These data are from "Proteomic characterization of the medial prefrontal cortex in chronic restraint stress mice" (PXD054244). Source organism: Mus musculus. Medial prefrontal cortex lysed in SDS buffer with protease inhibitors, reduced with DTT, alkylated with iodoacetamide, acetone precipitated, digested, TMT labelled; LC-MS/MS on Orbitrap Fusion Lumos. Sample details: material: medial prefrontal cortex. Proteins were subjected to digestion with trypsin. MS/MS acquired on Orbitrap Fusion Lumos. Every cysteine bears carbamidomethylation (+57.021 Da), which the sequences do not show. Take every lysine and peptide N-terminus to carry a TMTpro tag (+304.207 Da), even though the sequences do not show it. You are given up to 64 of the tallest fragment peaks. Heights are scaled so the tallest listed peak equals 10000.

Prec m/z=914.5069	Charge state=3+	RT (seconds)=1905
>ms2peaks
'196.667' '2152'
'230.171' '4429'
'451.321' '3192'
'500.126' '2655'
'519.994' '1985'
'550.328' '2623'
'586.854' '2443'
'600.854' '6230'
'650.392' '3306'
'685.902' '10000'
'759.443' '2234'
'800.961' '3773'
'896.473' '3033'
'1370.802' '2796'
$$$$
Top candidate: KTCTTVAFTQVNSEDK (confidence 0.90)
Share of listed intensity explained: 73% | Cleavages seen: 7 of 15 | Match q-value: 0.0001 | Source protein: Large ribosomal subunit protein eL8 (Rpl7a, P12970) | Location: 197-212 | Protein's organism: Mus musculus | Precursor neutral mass: 2740.499 Da | Residues whose order the peaks leave open: K1-T4, T9-V11, N12-D15
Fragment annotation: 451.321 y1, 550.328 b4(2+), 600.854 b5(2+), 650.392 b6(2+), 685.902 b7(2+), 759.443 b8(2+), 800.961 b9-H2O(2+), 896.473 y5, 1370.802 b7